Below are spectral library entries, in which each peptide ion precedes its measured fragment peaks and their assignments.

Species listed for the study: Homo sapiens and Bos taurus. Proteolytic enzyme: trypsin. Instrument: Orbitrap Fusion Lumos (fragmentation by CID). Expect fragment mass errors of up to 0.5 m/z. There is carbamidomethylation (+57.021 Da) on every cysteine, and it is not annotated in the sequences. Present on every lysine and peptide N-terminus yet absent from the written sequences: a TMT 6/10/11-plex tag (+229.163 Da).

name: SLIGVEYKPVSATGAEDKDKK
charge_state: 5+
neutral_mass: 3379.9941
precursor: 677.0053
mz,rel_int,Annotation
230.15,0.264,
367.25,0.112,y(2)++
376.15,0.159,y(1)+
402.56,0.203,
403.04,0.097,
433.30,0.090,
504.34,0.085,
543.27,0.086,b(3)+
598.45,0.089,
600.33,0.120,b(4)+
603.36,0.079,y(4)++
626.26,0.113,
635.30,0.091,
635.79,0.092,
639.09,0.344,
639.62,0.105,
644.30,0.096,
644.76,0.144,
645.27,0.143,
655.35,0.086,
656.45,0.080,
660.83,0.110,y(5)++
661.86,0.080,
668.09,0.130,
669.34,0.079,
699.39,0.098,b(5)+
699.90,0.104,
707.36,0.089,
725.15,0.099,
727.33,0.090,
788.64,0.101,
789.20,0.188,
789.76,0.122,
803.11,0.125,
803.53,0.083,
806.47,0.260,
806.98,0.391,
807.41,1.000,b(11)-H2O++
807.99,0.489,
808.44,0.090,
828.35,0.173,b(6)+
829.35,0.084,b(6)+ isotope
851.52,0.117,
852.01,0.112,b(12)++ or y(15)+++
883.32,0.132,
883.68,0.118,b(19)+++
883.99,0.087,
884.39,0.103,
895.39,0.078,
918.86,0.107,y(11)++
919.35,0.079,
937.85,0.076,
938.38,0.121,
938.88,0.078,
939.86,0.090,
1016.89,0.159,
1017.43,0.171,y(13)++
1017.93,0.091,
1024.48,0.087,
1088.37,0.117,b(17)++
1088.94,0.109,
1197.46,0.103,
1198.47,0.130,
1199.42,0.078,
Probability: 99%

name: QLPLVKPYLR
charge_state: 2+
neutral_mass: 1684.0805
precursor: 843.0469
mz,rel_int,Annotation
330.19,0.174,a(1)+
358.16,0.525,b(1)+
359.21,0.088,b(1)+ isotope
376.22,0.071,
443.29,0.127,a(2)+
471.30,0.500,b(2)+
472.25,0.095,b(2)+ isotope
539.33,0.079,
548.26,0.199,y(4)+
549.22,0.070,y(4)+ isotope
567.35,0.136,
568.31,0.118,
607.82,0.098,y(8)++
608.33,0.081,
664.25,0.086,
664.83,0.071,y(9)++
681.31,0.092,b(4)+
730.30,0.065,
755.91,0.131,b(9)++
756.34,0.065,
764.88,0.198,
765.40,0.183,
765.86,0.097,
766.36,0.064,
780.40,0.151,b(5)+
781.35,0.071,b(5)+ isotope
790.26,0.099,
790.74,0.099,
798.28,0.064,
808.33,0.091,
810.28,0.125,
810.81,0.176,
811.34,0.142,
812.40,0.074,
812.92,0.144,
813.37,0.171,
813.88,0.079,
816.32,0.099,
821.35,0.119,
821.91,0.079,
822.38,0.146,
824.36,0.155,
824.91,0.066,
825.41,0.394,
826.33,0.220,
834.34,0.218,
834.86,0.176,
905.48,0.202,y(5)+
906.43,0.122,y(5)+ isotope
1004.51,0.068,y(6)+
1005.48,0.069,
1137.56,0.159,b(6)+
1138.60,0.113,b(6)+ isotope
1197.56,0.070,y(8)-NH3+
1214.58,1.000,y(8)+
1215.58,0.977,
1216.56,0.176,
1327.60,0.208,y(9)+
1328.61,0.210,y(9)+ isotope
1527.65,0.100,
1528.64,0.141,
1529.67,0.164,
1530.72,0.199,
1531.65,0.140,
Probability: 99%

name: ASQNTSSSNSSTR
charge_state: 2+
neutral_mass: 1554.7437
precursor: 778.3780
mz,rel_int,Annotation
230.15,0.067,
301.15,0.052,b(1)+
358.23,0.074,
376.25,0.043,
388.22,0.064,b(2)+
473.33,0.086,
516.21,0.065,b(3)+
519.27,0.055,
529.26,0.047,
530.21,0.054,
547.27,0.045,y(5)-NH3+
571.26,0.054,
604.28,0.079,
621.31,0.059,
622.28,0.102,
623.29,0.053,
630.32,0.158,b(4)+
651.25,0.053,y(6)+
653.26,0.049,
657.25,0.068,
658.31,0.419,
675.33,0.053,
676.32,0.360,
687.31,0.047,
714.35,0.043,b(5)-NH3+
715.32,0.075,
716.34,0.055,
717.33,0.045,
718.32,0.080,
719.27,0.070,
721.31,0.075,y(7)-NH3+
731.32,0.095,b(5)+
732.44,0.057,b(5)+ isotope
734.33,0.088,
735.32,0.046,
738.36,0.056,y(7)+
743.36,0.130,
745.31,0.061,
747.44,0.101,
748.31,0.048,
754.40,0.059,
756.40,0.167,
757.33,0.096,
760.40,0.385,
761.32,1.000,
762.34,0.212,
763.37,0.125,
769.54,0.350,p-H2O++
770.42,0.113,
818.29,0.074,b(6)+
825.21,0.056,y(8)+
905.41,0.043,b(7)+
926.30,0.061,y(9)+
992.39,0.050,b(8)+
1018.52,0.043,
1040.31,0.076,y(10)+
1079.57,0.042,
1106.34,0.059,b(9)+
1255.38,0.128,y(12)+
1256.31,0.064,y(12)+ isotope
1398.44,0.054,
1399.45,0.067,
1400.44,0.105,
1401.41,0.116,
Probability: 99%

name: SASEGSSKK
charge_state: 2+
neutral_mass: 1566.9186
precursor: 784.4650
mz,rel_int,Annotation
230.14,0.105,
376.23,0.147,y(1)+
388.21,0.073,b(2)+
475.23,0.070,b(3)+
482.71,0.186,y(5)++
530.23,0.068,
562.26,0.072,
563.31,0.091,
576.25,0.079,a(4)+
580.28,0.104,
596.73,0.073,b(8)++
604.24,0.184,b(4)+
610.20,0.098,
611.29,0.121,
613.27,0.170,
626.32,0.084,y(8)++
628.28,0.095,
629.30,0.193,
630.26,0.145,
670.22,0.077,
696.81,0.067,
697.28,0.073,
698.32,0.143,
705.27,0.154,
705.78,0.197,
706.25,0.258,
706.77,0.217,
707.30,0.339,
707.80,0.101,
721.32,0.085,
725.28,0.131,
733.44,0.075,y(2)+
740.28,0.073,
741.27,0.122,
748.29,0.134,b(6)+
749.28,0.124,
753.24,0.077,
754.34,0.072,
757.41,0.083,
766.34,1.000,
766.80,0.085,
767.31,0.505,
768.27,0.229,
769.33,0.078,
775.33,0.245,p-H2O++
775.78,0.151,
776.31,0.097,
907.49,0.070,y(4)+
964.47,0.390,y(5)+
965.47,0.115,y(5)+ isotope
1093.49,0.072,y(6)+
1180.48,0.162,y(7)+
1181.52,0.072,y(7)+ isotope
1192.41,0.071,b(8)+
1251.49,0.068,y(8)+
1338.52,0.149,
1393.54,0.083,
1395.59,0.073,
1409.57,0.145,
1410.56,0.244,
1411.57,0.349,
1412.56,0.418,
1413.53,0.359,
1414.58,0.193,
Probability: 99%

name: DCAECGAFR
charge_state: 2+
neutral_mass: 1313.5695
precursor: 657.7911
mz,rel_int,Annotation
230.12,0.405,
273.21,0.203,
301.17,0.257,
305.12,0.137,y(2)-NH3+
345.17,0.567,b(1)+
376.24,0.114,
414.22,0.131,
429.21,0.111,
430.18,0.585,
472.24,0.119,
473.31,0.323,
505.19,0.203,b(2)+
528.30,0.217,
529.21,0.122,
543.29,0.247,
558.21,0.119,b(3)-H2O+
576.17,0.300,b(3)+
593.20,0.114,y(5)-NH3+
607.80,0.115,
610.23,0.974,y(5)+
611.20,0.229,y(5)+ isotope
612.26,0.460,
612.71,0.321,
613.24,0.178,
629.33,0.678,
630.31,0.312,
631.25,0.294,
636.70,0.141,
639.29,0.165,
640.24,0.255,
641.29,0.197,
648.70,0.291,p-H2O++
649.23,0.410,
649.76,0.251,
677.23,0.159,a(4)+
687.28,0.139,b(4)-H2O+
705.23,1.000,b(4)+
706.18,0.288,b(4)+ isotope
739.20,0.130,y(6)+
810.26,0.178,y(7)+
811.22,0.107,y(7)+ isotope
845.35,0.121,
865.24,0.233,b(5)+
922.25,0.337,b(6)+
923.25,0.153,b(6)+ isotope
965.22,0.128,
970.28,0.883,y(8)+
971.24,0.290,y(8)+ isotope
972.24,0.112,
993.24,0.911,b(7)+
994.27,0.359,b(7)+ isotope
995.25,0.136,
1027.38,0.121,
1085.29,0.166,
1140.30,0.387,b(8)+
1141.29,0.272,b(8)+ isotope
1142.29,0.160,
1156.29,0.154,
1157.28,0.382,
1158.30,0.535,
1159.33,0.636,
1160.32,0.755,
1161.30,0.339,
1162.29,0.162,
Probability: 99%